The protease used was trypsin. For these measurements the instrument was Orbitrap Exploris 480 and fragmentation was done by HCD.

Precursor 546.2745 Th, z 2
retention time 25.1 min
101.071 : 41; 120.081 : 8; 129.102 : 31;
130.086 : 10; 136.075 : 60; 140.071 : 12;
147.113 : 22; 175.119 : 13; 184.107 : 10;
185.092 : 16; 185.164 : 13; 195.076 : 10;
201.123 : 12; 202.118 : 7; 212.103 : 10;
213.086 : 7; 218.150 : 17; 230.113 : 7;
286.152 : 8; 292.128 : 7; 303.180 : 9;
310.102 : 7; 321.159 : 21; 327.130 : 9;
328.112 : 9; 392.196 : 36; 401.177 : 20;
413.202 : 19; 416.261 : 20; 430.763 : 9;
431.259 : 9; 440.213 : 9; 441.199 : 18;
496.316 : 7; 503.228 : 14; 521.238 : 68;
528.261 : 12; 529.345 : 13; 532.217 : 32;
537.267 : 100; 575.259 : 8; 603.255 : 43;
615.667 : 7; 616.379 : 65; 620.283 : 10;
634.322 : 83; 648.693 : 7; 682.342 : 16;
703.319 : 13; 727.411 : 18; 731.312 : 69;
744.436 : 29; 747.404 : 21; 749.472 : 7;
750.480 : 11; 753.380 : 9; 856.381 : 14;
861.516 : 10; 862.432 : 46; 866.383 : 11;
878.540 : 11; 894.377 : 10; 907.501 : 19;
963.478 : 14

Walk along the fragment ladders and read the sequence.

For precursor m/z 546.2745 and charge 2+: neutral mass 1090.534 Da.

The y series goes from the C-terminus, and its starting value is water plus a proton (19.018):
y1 147.113: +128.095 = K
y2 218.150: +71.037 = A
y3 321.159: +103.009 = C
y4 392.196: +71.037 = A
y5 521.238: +129.042 = E
y6 634.322: +113.084 = L/I
y7 747.404: +113.082 = L/I
y8 862.432: +115.028 = D
y9 963.478: +101.046 = T
Last y ion to MH+: 128.06 = Q

Peptide matched to the spectrum: QTDLLEACAK, computed mass 1090.533 Da. Telling L from I takes more than these masses.

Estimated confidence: near certain
Peak assignments: y1+ at 147.113, y2+ at 218.150, y3+ at 321.159, y4+ at 392.196, y5+ at 521.238, y6+ at 634.322, y7+ at 747.404, y8+ at 862.432, y9+ at 963.478, b2+ at 230.113, y1-H2O+ at 129.102, y1-NH3+ at 130.086, y2-NH3+ at 201.123, y5-H2O+ at 503.228, b2-H2O+ at 212.103, b2-NH3+ at 213.086, b3-H2O+ at 327.130, b3-NH3+ at 328.112, b4-H2O+ at 440.213, b4-NH3+ at 441.199, b6-H2O+ at 682.342, b7-H2O+ at 753.380, b8-H2O+ at 856.381, a1+ at 101.071, a2+ at 202.118, precursor-H2O++ at 537.267
Probably co-isolated: REDMAQYQSLIQR (3+, m/z 546.61): y1+ at 175.119, b2+ at 286.152, y2+ at 303.180, b3+ at 401.177, y3+ at 416.261, y4+ at 529.345, b4+ at 532.217, b5+ at 603.255, y5+ at 616.379, b6+ at 731.312, y6+ at 744.436, b7+ at 894.377, y7+ at 907.501